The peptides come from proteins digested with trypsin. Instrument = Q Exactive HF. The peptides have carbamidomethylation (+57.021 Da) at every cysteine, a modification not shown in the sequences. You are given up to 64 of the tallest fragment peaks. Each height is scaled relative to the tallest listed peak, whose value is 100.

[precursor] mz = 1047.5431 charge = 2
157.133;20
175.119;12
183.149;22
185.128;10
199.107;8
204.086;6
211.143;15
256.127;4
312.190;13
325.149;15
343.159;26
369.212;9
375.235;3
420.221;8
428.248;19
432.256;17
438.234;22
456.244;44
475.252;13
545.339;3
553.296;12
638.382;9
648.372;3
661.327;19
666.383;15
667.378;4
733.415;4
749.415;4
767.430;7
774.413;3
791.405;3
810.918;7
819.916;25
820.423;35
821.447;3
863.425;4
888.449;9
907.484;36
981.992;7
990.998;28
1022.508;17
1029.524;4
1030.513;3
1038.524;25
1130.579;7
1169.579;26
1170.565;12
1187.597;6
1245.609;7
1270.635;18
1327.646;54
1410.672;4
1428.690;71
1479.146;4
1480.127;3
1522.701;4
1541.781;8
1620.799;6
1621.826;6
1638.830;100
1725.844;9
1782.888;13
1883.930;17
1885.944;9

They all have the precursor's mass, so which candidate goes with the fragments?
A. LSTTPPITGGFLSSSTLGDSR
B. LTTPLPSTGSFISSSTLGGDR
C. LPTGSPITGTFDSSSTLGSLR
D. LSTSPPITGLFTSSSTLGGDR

It's C: LPTGSPITGTFDSSSTLGSLR. The b and y ions that match come to 4 for A, 2 for B, 27 for C and 2 for D.

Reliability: 99%
Matched peaks: 175.119 is y1+ | 375.235 is y3+ | 432.256 is y4+ | 545.339 is y5+ | 733.415 is y7+ | 907.484 is y9+ | 1022.508 is y10+ | 1169.579 is y11+ | 1270.635 is y12+ | 1327.646 is y13+ | 1428.690 is y14+ | 1541.781 is y15+ | 1638.830 is y16+ | 819.916 is y16++ | 1725.844 is y17+ | 863.425 is y17++ | 1782.888 is y18+ | 1883.930 is y19+ | 990.998 is y20++ | 211.143 is b2+ | 312.190 is b3+ | 369.212 is b4+ | 456.244 is b5+ | 553.296 is b6+ | 666.383 is b7+ | 767.430 is b8+ | 1187.597 is b12+ | 1410.672 is y14-H2O+ | 1620.799 is y16-H2O+ | 810.918 is y16-H2O++ | 981.992 is y20-H2O++ | 438.234 is b5-H2O+ | 648.372 is b7-H2O+ | 749.415 is b8-H2O+ | 183.149 is a2+ | 428.248 is a5+ | 638.382 is a7+ | 1038.524 is parent-H2O++ | 199.107 is PT internal | 256.127 is PTG internal | 343.159 is PTGS internal | 820.423 is y16++ isotope